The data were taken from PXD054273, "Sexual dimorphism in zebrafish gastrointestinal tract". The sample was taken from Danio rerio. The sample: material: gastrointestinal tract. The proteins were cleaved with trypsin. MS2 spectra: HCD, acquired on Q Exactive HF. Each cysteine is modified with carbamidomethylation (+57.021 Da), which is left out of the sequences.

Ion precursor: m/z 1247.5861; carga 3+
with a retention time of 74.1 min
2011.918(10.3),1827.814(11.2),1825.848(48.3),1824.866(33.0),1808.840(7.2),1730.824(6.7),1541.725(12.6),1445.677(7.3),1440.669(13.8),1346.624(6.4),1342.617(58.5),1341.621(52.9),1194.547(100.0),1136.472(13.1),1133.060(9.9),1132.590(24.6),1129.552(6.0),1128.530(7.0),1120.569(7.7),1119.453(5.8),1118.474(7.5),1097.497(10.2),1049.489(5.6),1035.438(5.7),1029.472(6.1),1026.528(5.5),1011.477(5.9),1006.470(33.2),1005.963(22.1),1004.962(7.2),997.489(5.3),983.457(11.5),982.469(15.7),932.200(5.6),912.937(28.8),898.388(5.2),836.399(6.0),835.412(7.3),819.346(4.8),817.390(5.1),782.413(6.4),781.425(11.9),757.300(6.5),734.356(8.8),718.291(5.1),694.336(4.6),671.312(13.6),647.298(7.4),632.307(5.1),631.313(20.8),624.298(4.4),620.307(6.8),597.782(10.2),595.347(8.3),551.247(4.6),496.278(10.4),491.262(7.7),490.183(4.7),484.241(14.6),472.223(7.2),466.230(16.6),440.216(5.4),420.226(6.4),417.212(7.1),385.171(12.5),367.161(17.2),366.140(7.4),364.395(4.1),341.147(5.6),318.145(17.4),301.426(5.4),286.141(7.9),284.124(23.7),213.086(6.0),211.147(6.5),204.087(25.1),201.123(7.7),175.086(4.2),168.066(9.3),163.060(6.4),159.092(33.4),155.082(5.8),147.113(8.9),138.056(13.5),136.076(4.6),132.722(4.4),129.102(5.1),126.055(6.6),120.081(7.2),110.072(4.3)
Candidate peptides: {"VW(+31.99)VTESDGETPLVGEVWPGETVFPDFTNEACIK": "90%"}
PTMs: dioxidation on W2; Elemental formula: C168H246N38O57S; Monoisotopic mass: 3739.7240 Da; Bonds covered: 21 of 32; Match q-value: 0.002; Protein match: Sucrase-isomaltase, intestinal (si, A0AC58HWA7)
Explained peaks: 147.113 = y1; 420.226 = y3; 491.262 = y4; 620.307 = y5; 734.356 = y6; 835.412 = y7; 982.469 = y8; 1097.497 = y9; 1194.547 = y10; 597.782 = y10 2+; 1341.621 = y11; 671.312 = y11 2+; 1440.669 = y12; 1541.725 = y13; 1824.866 = y16; 912.937 = y16 2+; 1005.963 = y17 2+; 318.145 = b2; 417.212 = b3; 647.298 = b5; 1035.438 = b9; 1136.472 = b10; 1346.624 = b12; 1445.677 = b13; 1730.824 = b16; 129.102 = y1-H2O; 817.390 = y7-H2O; 1118.474 = b10-H2O; 155.082 = int. PG; 201.123 = int. VT; 213.086 = int. PD; 284.124 = int. PGE; 286.141 = int. VGE; 385.171 = int. GETP; 472.223 = int. GEVW; 484.241 = int. PGETV; 496.278 = int. PLVGE; 595.347 = int. PLVGEV; 631.313 = int. PGETVF; 120.081 = Imm-F; 159.092 = Imm-W; 1006.470 = y17 2+ isotope; 1342.617 = y11 isotope